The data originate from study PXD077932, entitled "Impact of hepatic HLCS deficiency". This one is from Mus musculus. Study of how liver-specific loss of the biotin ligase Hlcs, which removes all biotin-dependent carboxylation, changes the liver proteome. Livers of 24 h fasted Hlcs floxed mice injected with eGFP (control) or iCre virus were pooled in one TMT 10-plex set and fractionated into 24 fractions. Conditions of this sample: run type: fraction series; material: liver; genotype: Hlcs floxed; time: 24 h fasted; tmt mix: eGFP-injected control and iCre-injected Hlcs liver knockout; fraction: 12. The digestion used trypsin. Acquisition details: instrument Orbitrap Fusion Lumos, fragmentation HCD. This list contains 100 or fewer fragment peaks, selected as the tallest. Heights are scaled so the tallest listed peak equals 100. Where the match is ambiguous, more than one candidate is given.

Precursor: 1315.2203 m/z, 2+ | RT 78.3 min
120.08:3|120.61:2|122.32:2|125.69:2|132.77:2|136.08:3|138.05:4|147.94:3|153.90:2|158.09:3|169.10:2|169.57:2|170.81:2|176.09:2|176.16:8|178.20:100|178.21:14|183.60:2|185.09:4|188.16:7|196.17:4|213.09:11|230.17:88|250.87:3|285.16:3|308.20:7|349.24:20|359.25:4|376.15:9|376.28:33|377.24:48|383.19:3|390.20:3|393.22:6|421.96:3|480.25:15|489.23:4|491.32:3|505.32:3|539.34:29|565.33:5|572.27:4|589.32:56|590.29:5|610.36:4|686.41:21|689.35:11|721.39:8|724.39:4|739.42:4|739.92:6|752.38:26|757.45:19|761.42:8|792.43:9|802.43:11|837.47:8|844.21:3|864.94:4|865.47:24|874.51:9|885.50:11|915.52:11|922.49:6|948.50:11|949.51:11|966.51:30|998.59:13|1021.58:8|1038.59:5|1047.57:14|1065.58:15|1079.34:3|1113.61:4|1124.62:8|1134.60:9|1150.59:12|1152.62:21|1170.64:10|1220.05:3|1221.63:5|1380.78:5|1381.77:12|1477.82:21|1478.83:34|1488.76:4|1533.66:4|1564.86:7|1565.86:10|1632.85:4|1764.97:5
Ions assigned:
y1 +K(+229.16): 376.28
y2 +Y: 539.34
y3 +F: 686.41
y4 +A: 757.45
y5 +Q: 885.50
y6 +L: 998.59
y7 +D: 1113.61
y8 +G: 1170.64
y10 +PI: 1380.78
y11 +P: 1477.82
y11²⁺: 739.42
y12 +S: 1564.86
y14 +TV: 1764.97
b1 +(+229.16)-F: 377.24
b3 +PD: 589.32
b4 +Y: 752.38
b5 +L: 865.47
b6 +T: 966.51
b7 +V: 1065.58
b8 +S: 1152.62
y1-NH3: 359.25
b6-H2O: 948.50
b7-H2O: 1047.57
b8-H2O: 1134.60
a1: 349.24
a4: 724.39
a5: 837.47
a8: 1124.62
int. SP: 185.09
int. PD: 213.09
int. PPI: 308.20
int. PDY: 376.15
int. PIGD: 383.19
int. PPIGD: 480.25
int. PDYL: 489.23
int. PDYLT: 590.29
int. PDYLTV: 689.35
imm F: 120.08
imm Y: 136.08
cleaved tag: 230.17
y11²⁺ isotope: 739.92
b6-H2O isotope: 949.51
y11 isotope: 1478.83
y12 isotope: 1565.86
Candidate: (+229.16)-FPDYLTVSPPIGDLQAFYK(+229.16) - confident, 99%
PTMs: a TMT 6/10/11-plex tag on the N-terminus and a TMT 6/10/11-plex tag on K19; Molecular formula: C121[13C]8H191N23[15N]2O33; Calculated mass: 2628.4245 Da; Bond coverage: 16 of 18; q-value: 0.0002; Source protein: Arginine--tRNA ligase, cytoplasmic (Rars1, Q9D0I9); Protein's organism: Mus musculus; Precursor neutral mass: 2628.426 Da; Order not shown by the fragments: P2-D3, P10-I11